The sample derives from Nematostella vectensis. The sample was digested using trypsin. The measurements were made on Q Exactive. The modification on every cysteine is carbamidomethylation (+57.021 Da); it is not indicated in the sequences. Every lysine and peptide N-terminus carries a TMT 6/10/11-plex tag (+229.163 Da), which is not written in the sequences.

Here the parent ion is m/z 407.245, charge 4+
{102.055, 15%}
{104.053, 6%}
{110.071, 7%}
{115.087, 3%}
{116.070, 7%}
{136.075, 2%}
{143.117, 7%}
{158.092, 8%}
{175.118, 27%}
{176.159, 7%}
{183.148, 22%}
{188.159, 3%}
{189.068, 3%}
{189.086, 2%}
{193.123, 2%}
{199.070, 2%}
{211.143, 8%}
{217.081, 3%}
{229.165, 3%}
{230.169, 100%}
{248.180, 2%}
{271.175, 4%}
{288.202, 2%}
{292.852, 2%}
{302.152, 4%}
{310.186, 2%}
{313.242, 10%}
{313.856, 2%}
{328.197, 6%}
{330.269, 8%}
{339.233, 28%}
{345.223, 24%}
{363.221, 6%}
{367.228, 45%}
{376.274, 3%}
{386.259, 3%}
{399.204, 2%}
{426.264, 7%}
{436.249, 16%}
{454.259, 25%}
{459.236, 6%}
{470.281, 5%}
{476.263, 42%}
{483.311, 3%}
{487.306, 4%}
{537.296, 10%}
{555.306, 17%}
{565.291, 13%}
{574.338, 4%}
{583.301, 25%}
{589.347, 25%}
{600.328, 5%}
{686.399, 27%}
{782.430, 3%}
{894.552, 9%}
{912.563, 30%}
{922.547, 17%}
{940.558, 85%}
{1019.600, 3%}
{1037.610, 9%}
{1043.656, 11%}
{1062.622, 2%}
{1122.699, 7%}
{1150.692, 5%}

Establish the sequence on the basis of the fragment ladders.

Taking the precursor at m/z 407.245 with its charge of 4+, we get a neutral mass of 1624.951 Da.

Stepping through the y ions from the C-terminus, beginning from water plus a proton (19.018):
y1 175.118: +156.100 = R
y2 288.202: +113.084 = L/I
y3 345.223: +57.021 = G
y4 476.263: +131.040 = M
y5 589.347: +113.084 = L/I
y6 686.399: +97.052 = P
y7 1043.656: +357.257 = K(+229.16)
From the last y ion to the whole peptide (MH+): 582.30 = a gap (residues unknown)

Beginning at a proton (1.007), read the b ions from the N-terminus:
b1 367.228: +366.221 = H with the terminal +229.16
b2 454.259: +87.031 = S
b3 583.301: +129.042 = E
b4 940.558: +357.257 = K(+229.16)
b5 1037.610: +97.052 = P
b6 1150.692: +113.082 = L/I

HSEKPLMGIR matches; calculated mass 1624.949 Da. These steps cannot tell L from I.

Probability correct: 0.99
Assigned peaks:
ion	m/z
imm E	102.055
imm M	104.053
imm H	110.071
y(1)-NH3	158.092
y(1)	175.118
PL-CO internal	183.148
MG internal	189.068
SE-CO internal	189.086
SE-H2O internal	199.070
PL internal	211.143
SE internal	217.081
tag ion	230.169
y(2)-NH3	271.175
y(2)	288.202
LMG internal	302.152
y(3)-NH3	328.197
a(1)	339.233
y(3)	345.223
b(1)	367.228
PLMG internal	399.204
a(2)	426.264
b(2)-H2O	436.249
b(2)	454.259
y(4)-NH3	459.236
y(4)	476.263
EK internal	487.306
a(3)	555.306
b(3)-H2O	565.291
SEK internal	574.338
b(3)	583.301
y(5)	589.347
y(6)	686.399
a(4)	912.563
b(4)-H2O	922.547
b(4)	940.558
b(5)-H2O	1019.600
b(5)	1037.610
y(7)	1043.656
a(6)	1122.699
b(6)	1150.692